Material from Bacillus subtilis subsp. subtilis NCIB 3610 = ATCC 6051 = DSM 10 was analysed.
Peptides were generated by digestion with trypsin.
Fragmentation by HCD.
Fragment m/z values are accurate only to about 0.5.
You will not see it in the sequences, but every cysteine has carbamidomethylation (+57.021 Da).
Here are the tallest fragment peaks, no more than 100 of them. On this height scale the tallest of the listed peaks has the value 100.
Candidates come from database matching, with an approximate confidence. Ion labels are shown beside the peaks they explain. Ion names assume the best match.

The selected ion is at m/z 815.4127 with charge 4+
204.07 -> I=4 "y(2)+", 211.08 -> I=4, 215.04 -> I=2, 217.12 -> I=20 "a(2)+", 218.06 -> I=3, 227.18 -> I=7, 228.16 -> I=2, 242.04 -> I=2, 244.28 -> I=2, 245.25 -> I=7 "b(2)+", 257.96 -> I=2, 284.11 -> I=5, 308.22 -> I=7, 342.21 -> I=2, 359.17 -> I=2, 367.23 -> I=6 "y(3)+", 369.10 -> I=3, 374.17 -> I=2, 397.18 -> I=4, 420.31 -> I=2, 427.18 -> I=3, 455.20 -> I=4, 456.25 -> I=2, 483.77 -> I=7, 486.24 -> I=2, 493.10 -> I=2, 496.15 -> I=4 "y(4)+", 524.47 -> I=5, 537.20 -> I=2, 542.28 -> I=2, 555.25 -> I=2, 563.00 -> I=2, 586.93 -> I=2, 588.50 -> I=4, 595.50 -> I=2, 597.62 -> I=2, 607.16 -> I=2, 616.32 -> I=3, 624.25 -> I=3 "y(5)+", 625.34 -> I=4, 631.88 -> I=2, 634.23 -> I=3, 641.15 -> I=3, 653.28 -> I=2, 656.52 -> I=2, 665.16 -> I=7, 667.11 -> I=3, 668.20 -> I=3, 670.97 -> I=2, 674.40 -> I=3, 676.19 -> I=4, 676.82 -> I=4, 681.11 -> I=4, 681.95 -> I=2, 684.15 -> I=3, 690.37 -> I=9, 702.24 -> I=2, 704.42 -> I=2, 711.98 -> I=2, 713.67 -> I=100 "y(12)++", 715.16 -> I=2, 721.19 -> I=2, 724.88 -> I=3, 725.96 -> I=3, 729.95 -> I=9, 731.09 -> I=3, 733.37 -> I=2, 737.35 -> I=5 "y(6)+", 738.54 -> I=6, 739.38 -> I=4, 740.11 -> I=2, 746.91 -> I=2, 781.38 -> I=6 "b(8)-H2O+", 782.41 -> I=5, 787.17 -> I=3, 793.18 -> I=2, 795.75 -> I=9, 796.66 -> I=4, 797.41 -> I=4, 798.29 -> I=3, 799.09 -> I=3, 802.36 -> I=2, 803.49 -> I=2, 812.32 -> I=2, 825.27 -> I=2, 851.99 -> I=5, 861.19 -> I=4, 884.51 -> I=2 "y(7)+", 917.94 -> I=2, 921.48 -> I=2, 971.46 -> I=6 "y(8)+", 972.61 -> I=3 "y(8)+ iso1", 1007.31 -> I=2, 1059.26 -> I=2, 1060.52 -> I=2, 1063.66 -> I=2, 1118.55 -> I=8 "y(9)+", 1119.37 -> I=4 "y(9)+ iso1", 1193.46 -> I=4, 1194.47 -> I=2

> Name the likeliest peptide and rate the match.
MLPEGLSAEIDHGSWPIPPIFSFLQEYGK (0.99)

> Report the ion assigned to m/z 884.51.
m/z 884.51 is assigned as y(7)+, that is, the last 7 residues (FLQEYGK), charge 1+.